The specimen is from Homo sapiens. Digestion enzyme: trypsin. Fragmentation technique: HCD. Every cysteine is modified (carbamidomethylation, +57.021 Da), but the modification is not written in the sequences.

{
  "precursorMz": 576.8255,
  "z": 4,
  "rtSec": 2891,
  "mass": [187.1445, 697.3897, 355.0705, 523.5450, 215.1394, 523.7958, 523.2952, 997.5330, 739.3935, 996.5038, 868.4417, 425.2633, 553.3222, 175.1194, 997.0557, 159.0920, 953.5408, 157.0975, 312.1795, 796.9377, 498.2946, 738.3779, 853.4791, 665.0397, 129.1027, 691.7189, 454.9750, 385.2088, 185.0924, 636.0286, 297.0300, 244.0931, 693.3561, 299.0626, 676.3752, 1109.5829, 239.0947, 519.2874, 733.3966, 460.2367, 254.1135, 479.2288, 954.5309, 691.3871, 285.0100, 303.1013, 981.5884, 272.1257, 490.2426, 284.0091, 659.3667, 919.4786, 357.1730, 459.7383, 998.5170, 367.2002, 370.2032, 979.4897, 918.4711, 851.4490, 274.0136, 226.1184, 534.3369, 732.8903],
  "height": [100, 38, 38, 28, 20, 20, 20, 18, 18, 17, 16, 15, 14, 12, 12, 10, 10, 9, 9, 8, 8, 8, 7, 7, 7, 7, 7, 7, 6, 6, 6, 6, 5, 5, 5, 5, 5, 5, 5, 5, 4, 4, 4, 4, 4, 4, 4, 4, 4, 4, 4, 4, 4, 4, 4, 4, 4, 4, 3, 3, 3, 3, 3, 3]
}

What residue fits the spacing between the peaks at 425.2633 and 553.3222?
It works out to 128.0589, which fits glutamine (Q) (residue mass 128.0586).

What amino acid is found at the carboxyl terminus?
Arginine, i.e. R.

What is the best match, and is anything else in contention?
* TLPSSLLKLNQLQEWQLHR (0.99)

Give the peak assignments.
- y1, 175.12
- y2, 312.18
- y3, 425.26
- y4, 553.32
- y5++, 370.20
- y6, 868.44
- y7, 996.50
- y8, 1109.58
- y11++, 732.89
- y12++, 796.94
- y13++, 853.48
- y15++, 953.54
- y15+++, 636.03
- y16+++, 665.04
- y17+++, 697.39
- y17++++, 523.30
- b2, 215.14
- b17++, 997.06
- y7-NH3++, 490.24
- a2, 187.14
- internal PS-CO, 157.10
- internal PS, 185.09
- internal PSS-H2O, 254.11
- internal PSS, 272.13
- internal LPSS, 385.21
- internal PSSLL, 498.29
- immonium W, 159.09
- y17++++ 13C, 523.55
- y17++++ 13C2, 523.80
- y11++ 13C, 733.40